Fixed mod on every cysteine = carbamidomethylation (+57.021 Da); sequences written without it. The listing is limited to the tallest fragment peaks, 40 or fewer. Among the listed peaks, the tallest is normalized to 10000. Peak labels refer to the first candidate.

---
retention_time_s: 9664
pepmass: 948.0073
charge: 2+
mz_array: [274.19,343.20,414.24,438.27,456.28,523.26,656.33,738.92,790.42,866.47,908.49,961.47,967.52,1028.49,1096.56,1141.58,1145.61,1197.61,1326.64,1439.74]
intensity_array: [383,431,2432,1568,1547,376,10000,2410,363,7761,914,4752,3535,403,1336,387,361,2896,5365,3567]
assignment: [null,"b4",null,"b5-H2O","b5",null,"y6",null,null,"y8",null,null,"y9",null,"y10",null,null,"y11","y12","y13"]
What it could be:
1. ATLGLIETETPLPPGETR	90%
Chemical formula: C83H139N21O29; Calculated mass: 1894.0048 Da; Precursor error: -2.5 ppm; Intensity explained: 75%; Backbone bonds with an ion: 8 of 17; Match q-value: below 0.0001; Source protein: Outer membrane protein assembly factor BamD (bamD, Q88Q73); Protein positions: 268-285; Organism: Pseudomonas putida; Residues the ladder does not order: A1-G4, P11-L12, P13-R18

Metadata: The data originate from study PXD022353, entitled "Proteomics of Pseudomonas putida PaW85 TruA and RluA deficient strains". In terms of species, the sample is from Pseudomonas putida KT2440. Conditions of this sample: strain: PaW85 (KT2440 isogenic); material: whole cells; genotype: rluA deletion; medium: M9 glucose + casamino acids; time: mid-log phase. Cleaved with trypsin. MS/MS acquired on LTQ Orbitrap XL.